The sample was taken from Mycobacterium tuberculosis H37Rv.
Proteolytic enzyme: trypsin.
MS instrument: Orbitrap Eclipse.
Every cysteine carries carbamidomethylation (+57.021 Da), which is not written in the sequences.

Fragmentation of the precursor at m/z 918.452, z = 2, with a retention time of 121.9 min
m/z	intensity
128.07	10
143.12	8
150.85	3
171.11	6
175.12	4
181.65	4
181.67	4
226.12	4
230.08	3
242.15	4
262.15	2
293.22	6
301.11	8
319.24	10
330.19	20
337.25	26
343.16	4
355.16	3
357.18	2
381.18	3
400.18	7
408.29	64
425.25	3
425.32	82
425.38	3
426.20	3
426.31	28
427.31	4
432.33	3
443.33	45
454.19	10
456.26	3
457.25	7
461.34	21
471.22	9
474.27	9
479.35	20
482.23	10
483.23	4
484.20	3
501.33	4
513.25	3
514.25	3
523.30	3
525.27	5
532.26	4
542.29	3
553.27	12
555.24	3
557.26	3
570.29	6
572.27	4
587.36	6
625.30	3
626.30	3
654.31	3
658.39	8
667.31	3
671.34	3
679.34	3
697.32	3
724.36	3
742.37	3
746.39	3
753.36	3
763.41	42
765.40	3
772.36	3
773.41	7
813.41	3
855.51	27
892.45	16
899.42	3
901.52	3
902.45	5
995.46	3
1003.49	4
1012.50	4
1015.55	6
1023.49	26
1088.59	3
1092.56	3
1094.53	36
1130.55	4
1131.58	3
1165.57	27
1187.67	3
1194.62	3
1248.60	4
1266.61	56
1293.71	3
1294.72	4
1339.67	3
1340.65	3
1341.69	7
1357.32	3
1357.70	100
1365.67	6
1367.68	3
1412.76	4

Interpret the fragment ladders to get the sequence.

Converting the precursor at m/z 918.452 (2+) to neutral mass gives 1834.889 Da.

y series, reading in from the C-terminus, initial value water plus a proton (19.018):
y1 175.12: +156.10 = R
y2 262.15: +87.03 = S
y4 482.23: +220.08 = tentatively G + Y, order unknown
y5 553.27: +71.04 = A
y7 763.41: +210.14 = tentatively L/I + P, order unknown
y8 892.45: +129.04 = E
y9 1023.49: +131.04 = M
y10 1094.53: +71.04 = A
y11 1165.57: +71.04 = A
y12 1266.61: +101.04 = T
y13 1365.67: +99.06 = V
MH+ exceeds the last y ion by 470.23, corresponding to residues not identified by this step

b ladder, starting at 1.007 for a proton, read from the N-terminus:
b2 171.11: +170.10 = tentatively A + V, or G + L/I, order unknown
b3 242.15: +71.04 = A
b4 357.18: +115.03 = D
b5 471.22: +114.04 = N
b6 570.29: +99.07 = V
b7 671.34: +101.05 = T
b8 742.37: +71.03 = A
b9 813.41: +71.04 = A

That gives (170.10 Da)ADNVTAAME(210.14 Da)A(220.08 Da)SR; these steps do not settle the rest.

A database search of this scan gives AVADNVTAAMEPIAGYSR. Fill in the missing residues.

- AV: calculated 170.106, observed 170.10
- PI: calculated 210.137, observed 210.14
- GY: calculated 220.085, observed 220.08
Peptide mass: 1834.888 Da (calculated).

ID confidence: 0.99
Fragment annotation: 143.12: a2; 171.11: b2; 175.12: y1; 242.15: b3; 262.15: y2; 301.11: internal ADN; 357.18: b4; 400.18: internal VADN; 454.19: b5-NH3; 471.22: b5; 482.23: y4; 542.29: a6; 553.27: y5; 570.29: b6; 625.30: y12-NH3++; 654.31: b7-NH3; 671.34: b7; 724.36: b8-H2O; 742.37: b8; 746.39: y7-NH3; 763.41: y7; 813.41: b9; 892.45: y8; 1023.49: y9; 1094.53: y10; 1165.57: y11; 1248.60: y12-H2O; 1266.61: y12; 1365.67: y13